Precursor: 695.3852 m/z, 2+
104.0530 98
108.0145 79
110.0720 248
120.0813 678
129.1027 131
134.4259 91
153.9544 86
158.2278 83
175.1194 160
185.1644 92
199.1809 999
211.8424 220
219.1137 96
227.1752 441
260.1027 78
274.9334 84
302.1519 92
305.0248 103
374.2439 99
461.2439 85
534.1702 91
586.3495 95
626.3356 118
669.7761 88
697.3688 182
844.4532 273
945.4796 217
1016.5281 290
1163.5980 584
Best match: IIFATFASNIHR (prob. 99%)
Modifications: none
Elemental formula: C65H100N18O16
Explained intensity: 73%
Bond coverage: 7 of 11
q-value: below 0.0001
From protein: Ribonuclease J1 (rnjA, Q45493)
Species: Bacillus subtilis
Residues the ladder does not order: S8-H11
Assigned peaks:
104.0530 98 ?
108.0145 79 ?
110.0720 248 immonium H
120.0813 678 immonium F
129.1027 131 ?
134.4259 91 ?
153.9544 86 ?
158.2278 83 ?
175.1194 160 y1
185.1644 92 ?
199.1809 999 a2
211.8424 220 ?
219.1137 96 int. FA
227.1752 441 b2
260.1027 78 ?
274.9334 84 ?
302.1519 92 ?
305.0248 103 ?
374.2439 99 b3
461.2439 85 ?
534.1702 91 ?
586.3495 95 ?
626.3356 118 y5
669.7761 88 ?
697.3688 182 y6
844.4532 273 y7
945.4796 217 y8
1016.5281 290 y9
1163.5980 584 y10

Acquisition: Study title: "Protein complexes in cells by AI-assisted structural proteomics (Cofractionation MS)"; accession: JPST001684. Sample: Bacillus subtilis subsp. subtilis str. 168. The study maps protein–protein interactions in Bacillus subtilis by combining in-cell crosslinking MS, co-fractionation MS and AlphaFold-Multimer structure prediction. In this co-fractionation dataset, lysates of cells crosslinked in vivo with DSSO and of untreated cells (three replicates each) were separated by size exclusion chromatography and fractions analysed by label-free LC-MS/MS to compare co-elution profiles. Sample details: strain: 168. enzyme=trypsin. MS instrument: Q Exactive.